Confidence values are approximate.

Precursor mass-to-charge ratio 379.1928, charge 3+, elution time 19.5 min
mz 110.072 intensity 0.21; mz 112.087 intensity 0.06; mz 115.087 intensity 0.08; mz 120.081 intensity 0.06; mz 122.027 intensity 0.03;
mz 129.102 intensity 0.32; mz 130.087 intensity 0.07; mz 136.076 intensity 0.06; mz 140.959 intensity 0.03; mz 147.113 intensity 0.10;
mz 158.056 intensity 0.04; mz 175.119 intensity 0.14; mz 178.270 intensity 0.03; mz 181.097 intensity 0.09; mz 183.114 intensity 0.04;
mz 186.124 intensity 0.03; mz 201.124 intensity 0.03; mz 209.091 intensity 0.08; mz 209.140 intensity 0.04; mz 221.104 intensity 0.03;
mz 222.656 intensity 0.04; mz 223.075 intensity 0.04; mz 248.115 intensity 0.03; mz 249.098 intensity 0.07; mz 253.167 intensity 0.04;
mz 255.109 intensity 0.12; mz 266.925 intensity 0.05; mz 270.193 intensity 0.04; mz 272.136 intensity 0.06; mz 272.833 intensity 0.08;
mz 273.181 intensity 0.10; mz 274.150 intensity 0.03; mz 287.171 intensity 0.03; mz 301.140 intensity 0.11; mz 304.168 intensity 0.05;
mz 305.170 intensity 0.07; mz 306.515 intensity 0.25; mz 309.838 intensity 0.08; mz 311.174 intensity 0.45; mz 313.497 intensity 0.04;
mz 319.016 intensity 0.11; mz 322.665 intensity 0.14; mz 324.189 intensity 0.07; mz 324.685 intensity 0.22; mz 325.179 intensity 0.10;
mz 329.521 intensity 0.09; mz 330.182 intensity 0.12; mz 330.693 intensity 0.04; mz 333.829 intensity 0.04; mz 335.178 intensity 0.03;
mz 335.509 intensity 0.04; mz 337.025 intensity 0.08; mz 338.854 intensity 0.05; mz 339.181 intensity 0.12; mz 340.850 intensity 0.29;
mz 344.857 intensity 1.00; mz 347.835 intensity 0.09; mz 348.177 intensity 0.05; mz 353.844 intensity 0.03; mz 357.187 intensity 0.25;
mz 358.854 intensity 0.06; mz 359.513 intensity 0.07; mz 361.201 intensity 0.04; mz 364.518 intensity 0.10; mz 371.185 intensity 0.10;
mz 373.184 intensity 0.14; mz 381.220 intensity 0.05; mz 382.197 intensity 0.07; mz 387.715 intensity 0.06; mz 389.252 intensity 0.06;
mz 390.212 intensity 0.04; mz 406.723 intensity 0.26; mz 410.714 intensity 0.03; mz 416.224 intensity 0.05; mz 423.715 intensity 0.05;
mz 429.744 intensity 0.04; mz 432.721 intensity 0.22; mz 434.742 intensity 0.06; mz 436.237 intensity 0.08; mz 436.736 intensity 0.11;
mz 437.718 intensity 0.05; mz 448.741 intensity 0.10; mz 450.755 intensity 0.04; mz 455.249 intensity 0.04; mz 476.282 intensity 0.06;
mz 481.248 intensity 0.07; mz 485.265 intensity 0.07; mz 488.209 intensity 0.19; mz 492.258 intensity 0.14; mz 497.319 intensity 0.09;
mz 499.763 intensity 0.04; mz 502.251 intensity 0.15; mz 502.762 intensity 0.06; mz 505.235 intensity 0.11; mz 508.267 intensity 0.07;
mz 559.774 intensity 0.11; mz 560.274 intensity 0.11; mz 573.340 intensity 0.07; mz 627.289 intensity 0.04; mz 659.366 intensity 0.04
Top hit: DRTDRIRTC
ID confidence: 0.99
Modifications: none; Elemental formula: C43H78N18O16S; Calculated monoisotopic mass: 1134.5564 Da; Error: +0.2 ppm; Explained intensity: 22%; Bonds covered: 7 of 8; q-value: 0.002; Precursor neutral mass: 1134.557 Da; Residues the ladder does not order: I6-R7
Annotation: 122.027 y1+, 223.075 y2+, 492.258 y4+, 324.685 y5++, 382.197 y6++, 432.721 y7++, 340.850 y8+++, 272.136 b2+, 373.184 b3+, 488.209 b4+, 322.665 b5++, 423.715 y7-H2O++, 502.251 y8-NH3++, 255.109 b2-NH3+, 627.289 b5-NH3+, 448.741 b7-NH3++, 112.087 imm R-NH3

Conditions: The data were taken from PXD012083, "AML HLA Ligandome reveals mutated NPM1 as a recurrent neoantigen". The sample derives from Homo sapiens. Cell lysis, HLA class I capture with W6/32 or HLA-DR capture with L243 on Protein A Sepharose, acetic acid elution, MWCO filtration, C18 StageTip desalting; nanoLC-MS/MS on in-house C18 columns, Orbitrap Elite (patients) or Fusion Lumos (cell lines). The samples were not digested with a protease. Frag. method: HCD.